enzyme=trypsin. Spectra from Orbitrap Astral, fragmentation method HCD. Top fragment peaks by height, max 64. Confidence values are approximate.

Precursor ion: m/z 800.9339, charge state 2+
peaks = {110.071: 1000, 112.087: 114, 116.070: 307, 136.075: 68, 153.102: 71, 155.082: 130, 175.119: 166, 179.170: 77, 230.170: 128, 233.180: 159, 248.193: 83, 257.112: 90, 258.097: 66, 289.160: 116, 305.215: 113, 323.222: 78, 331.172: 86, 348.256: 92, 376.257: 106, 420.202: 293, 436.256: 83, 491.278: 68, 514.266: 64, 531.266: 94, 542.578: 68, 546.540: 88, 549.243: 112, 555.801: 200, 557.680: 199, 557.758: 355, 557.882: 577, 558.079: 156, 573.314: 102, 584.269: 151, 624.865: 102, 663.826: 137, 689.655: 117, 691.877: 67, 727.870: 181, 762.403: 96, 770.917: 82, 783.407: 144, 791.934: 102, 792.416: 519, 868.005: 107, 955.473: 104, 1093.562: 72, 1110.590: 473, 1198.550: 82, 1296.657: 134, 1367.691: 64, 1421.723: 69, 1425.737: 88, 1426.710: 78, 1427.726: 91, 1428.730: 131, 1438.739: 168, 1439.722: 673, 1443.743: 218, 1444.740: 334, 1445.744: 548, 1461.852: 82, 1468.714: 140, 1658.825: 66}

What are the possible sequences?
(tmtpro)-ADK(tmtpro)EEMNR - 0.99

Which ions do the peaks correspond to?
imm R-NH3: 112.09
y1: 175.12
y2: 289.16
whole tag: 305.22
a1: 348.26
b1: 376.26
y3: 420.20
b2: 491.28
y4: 549.24
y6++: 555.80
precursor-H2O++: 791.93
precursor-NH3++: 792.42
y6-NH3: 1093.56
y6: 1110.59

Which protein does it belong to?
V-type proton ATPase subunit C 1 (ATP6V1C1, P21283), residues 260 to 267.

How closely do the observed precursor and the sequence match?
-0.2 ppm, based on a calculated m/z of 800.9341.

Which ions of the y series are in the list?
y1, y2, y3, y4 and y6.

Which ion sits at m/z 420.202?
m/z 420.202, ion y3, the last 3 residues (MNR), charge 1+.